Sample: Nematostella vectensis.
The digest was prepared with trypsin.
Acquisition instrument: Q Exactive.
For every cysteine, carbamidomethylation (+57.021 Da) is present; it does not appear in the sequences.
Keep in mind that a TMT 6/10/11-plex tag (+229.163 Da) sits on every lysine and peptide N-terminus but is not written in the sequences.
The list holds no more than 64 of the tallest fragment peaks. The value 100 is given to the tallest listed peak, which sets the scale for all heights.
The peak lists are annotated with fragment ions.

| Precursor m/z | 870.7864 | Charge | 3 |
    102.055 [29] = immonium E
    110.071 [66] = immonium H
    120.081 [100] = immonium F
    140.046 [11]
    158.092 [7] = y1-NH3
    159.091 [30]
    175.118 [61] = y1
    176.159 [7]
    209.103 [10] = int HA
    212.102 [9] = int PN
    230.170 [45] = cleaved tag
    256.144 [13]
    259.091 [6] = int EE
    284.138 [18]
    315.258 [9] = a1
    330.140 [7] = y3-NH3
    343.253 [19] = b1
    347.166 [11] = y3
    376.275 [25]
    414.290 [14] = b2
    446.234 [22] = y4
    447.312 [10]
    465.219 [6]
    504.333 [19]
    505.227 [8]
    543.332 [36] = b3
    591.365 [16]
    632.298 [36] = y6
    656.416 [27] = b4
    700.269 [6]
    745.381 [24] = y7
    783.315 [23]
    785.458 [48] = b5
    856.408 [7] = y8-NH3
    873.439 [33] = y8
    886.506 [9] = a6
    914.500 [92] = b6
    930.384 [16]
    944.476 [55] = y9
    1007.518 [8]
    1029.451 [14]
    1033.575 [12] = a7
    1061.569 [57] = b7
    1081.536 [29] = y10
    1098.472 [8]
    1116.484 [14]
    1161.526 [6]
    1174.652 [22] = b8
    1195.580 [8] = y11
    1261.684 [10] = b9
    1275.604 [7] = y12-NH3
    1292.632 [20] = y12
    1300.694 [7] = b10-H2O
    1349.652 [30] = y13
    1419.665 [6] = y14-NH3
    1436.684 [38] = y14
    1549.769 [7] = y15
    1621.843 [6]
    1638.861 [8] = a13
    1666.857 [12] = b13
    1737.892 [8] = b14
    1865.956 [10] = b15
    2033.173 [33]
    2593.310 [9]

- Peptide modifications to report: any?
  Yep: deamidation on Q18.

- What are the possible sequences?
  LAELEEFISGPNHAQIGQ(deam)VGDR
Estimated confidence: 98%

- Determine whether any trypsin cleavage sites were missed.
  No missed sites.

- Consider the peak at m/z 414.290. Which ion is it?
  The peak at m/z 414.290 comes from b2, that is, the first 2 residues (LA), charge 1+.

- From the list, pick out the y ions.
  y1, y3, y4, y6, y7, y8, y9, y10, y11, y12, y13, y14 and y15.